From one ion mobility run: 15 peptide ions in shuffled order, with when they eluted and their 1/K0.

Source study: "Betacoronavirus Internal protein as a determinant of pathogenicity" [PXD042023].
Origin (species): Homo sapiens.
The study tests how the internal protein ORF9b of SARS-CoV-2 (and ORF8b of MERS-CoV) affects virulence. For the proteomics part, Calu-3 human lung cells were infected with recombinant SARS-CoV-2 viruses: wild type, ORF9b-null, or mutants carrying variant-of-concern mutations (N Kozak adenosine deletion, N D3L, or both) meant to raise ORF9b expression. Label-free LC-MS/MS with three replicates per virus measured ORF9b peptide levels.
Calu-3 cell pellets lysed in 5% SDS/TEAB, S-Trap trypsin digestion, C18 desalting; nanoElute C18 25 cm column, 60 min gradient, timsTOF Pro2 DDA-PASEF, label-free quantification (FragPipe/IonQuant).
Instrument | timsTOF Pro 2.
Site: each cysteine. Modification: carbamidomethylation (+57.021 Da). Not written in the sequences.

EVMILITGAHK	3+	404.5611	30.4	0.758
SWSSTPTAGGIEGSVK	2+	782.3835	29.6	1.016
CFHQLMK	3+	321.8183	13.4	0.709
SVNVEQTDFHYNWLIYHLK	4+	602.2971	42.7	0.868
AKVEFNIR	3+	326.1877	19.9	0.711
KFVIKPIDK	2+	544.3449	17.2	0.890
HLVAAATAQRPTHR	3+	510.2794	9.5	0.840
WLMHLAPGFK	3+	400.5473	38.4	0.817
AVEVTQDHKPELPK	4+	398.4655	30.9	0.776
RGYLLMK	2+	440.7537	19.0	0.840
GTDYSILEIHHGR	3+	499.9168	23.8	0.798
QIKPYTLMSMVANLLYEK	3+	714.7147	54.6	0.901
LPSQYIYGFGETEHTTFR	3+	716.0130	39.1	0.975
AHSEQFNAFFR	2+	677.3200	29.5	0.974
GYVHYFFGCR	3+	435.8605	30.8	0.747